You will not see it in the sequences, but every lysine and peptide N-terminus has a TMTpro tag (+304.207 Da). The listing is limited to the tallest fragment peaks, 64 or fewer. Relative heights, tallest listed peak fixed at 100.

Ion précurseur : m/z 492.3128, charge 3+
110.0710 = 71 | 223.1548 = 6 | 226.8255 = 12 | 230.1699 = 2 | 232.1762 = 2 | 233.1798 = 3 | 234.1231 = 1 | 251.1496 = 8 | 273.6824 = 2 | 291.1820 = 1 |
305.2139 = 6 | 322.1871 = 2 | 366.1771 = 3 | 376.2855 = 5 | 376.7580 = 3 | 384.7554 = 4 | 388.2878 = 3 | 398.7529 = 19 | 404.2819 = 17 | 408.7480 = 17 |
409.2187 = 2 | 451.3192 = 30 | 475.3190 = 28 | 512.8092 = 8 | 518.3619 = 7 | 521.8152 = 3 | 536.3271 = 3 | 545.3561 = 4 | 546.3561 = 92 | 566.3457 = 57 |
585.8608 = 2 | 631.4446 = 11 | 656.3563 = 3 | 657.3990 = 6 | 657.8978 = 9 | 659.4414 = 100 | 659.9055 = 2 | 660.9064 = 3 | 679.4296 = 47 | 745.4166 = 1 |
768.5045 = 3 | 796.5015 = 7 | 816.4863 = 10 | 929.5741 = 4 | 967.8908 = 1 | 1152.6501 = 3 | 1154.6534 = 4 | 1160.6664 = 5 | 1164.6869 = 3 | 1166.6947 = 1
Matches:
1) VAALHLDK 99%
Chemical formula: C55[13C]14H117N13[15N]4O17
Monoisotopic mass: 1473.9164 Da
Precursor mass error: +0.1 ppm
Share of listed intensity explained: 87%
Bonds covered: 7 of 7
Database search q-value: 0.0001
Taxon: Bdellovibrio bacteriovorus
Observed mass: 1473.917 Da
Ions assigned: 451.3192 -> y1, 566.3457 -> y2, 679.4296 -> y3, 816.4863 -> y4, 408.7480 -> y4++, 929.5741 -> y5, 536.3271 -> y7++, 404.2819 -> b1, 475.3190 -> b2, 546.3561 -> b3, 659.4414 -> b4, 796.5015 -> b5, 398.7529 -> b5++, 512.8092 -> b7++, 376.2855 -> a1, 518.3619 -> a3, 631.4446 -> a4, 768.5045 -> a5, 223.1548 -> int LH-CO, 251.1496 -> int LH, 322.1871 -> int ALH, 366.1771 -> int HLD, 110.0710 -> imm(H), 305.2139 -> whole tag

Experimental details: Derived from Bdellovibrio bacteriovorus HD100. Conditions of this sample: strain: HD100 and K-12 MG1655; material: cell pellet; genotype: wild type; medium: Ca/HEPES buffer. Proteins were digested with trypsin. Recorded on Orbitrap Fusion Lumos.